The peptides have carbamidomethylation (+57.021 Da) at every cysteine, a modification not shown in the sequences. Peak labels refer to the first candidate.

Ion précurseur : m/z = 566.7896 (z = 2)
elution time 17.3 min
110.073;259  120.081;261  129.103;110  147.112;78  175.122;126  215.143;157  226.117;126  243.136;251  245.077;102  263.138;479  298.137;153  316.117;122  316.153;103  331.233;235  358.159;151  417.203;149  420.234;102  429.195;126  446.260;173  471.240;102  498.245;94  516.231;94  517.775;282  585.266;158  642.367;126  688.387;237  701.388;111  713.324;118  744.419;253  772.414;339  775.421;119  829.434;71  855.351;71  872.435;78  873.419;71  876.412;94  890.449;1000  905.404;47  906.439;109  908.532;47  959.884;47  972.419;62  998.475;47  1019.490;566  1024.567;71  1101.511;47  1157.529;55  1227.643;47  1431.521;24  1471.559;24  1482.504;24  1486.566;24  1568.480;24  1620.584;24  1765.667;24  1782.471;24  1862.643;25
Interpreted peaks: [(890.449, "y8"), (1019.490, "y9"), (243.136, "b2"), (688.387, "y6"), (331.233, "y3"), (446.260, "y4"), (215.143, "a2"), (358.159, "b3"), (429.195, "internal IEDA"), (775.421, "y7"), (129.103, "y1-H2O"), (147.112, "y1"), (872.435, "y8-H2O"), (873.419, "y8-NH3")]
Assignment: IEDSIEDAIK, 0.99
Modifications: none | Elemental formula: C48H81N11O20 | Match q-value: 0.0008 | Measured neutral mass: 1131.565 Da | Order not fixed by the main ion series: I5-E6, A8-I9

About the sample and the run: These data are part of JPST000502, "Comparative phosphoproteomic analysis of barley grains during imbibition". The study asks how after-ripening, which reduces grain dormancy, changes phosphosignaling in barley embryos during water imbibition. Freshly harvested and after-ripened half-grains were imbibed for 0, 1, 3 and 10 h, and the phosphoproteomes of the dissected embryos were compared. Sample details: organism: Hordeum vulgare; strain: Golden Promise; material: embryo; extract: phosphopeptide enrichment (HAMMOC, titania). Digested with trypsin. The measurements were made on TripleTOF 5600.